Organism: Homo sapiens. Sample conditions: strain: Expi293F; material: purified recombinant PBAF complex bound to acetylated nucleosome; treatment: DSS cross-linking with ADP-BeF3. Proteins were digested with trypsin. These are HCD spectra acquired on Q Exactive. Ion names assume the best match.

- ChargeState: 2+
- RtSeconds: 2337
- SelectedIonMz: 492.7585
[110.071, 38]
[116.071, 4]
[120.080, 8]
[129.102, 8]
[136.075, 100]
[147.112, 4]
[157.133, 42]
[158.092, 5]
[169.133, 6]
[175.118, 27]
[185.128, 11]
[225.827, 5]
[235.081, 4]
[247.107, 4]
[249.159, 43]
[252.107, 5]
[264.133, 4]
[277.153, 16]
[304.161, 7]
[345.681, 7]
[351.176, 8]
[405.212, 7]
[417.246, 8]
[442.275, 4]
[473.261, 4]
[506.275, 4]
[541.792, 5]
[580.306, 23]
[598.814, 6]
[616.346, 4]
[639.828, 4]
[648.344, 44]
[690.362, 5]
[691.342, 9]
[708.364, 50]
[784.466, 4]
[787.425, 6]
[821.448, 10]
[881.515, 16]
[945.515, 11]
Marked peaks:
175.118 → y1
304.161 → y2
417.246 → y3
580.306 → y4
708.364 → y5
821.448 → y6
277.153 → b2
405.212 → b3
158.092 → y1-NH3
691.342 → y5-NH3
345.681 → y5-H2O++
249.159 → a2
136.075 → imm(Y)
Suggested sequence: YLQYLER
Confidence: almost certain
PTMs: none | Chemical formula: C46H69N11O13 | Monoisotopic mass: 983.5076 Da | Precursor mass error: -5.3 ppm | Protein's organism: Homo sapiens | Precursor neutral mass: 983.502 Da | Peptide ends: one end was not made by the enzyme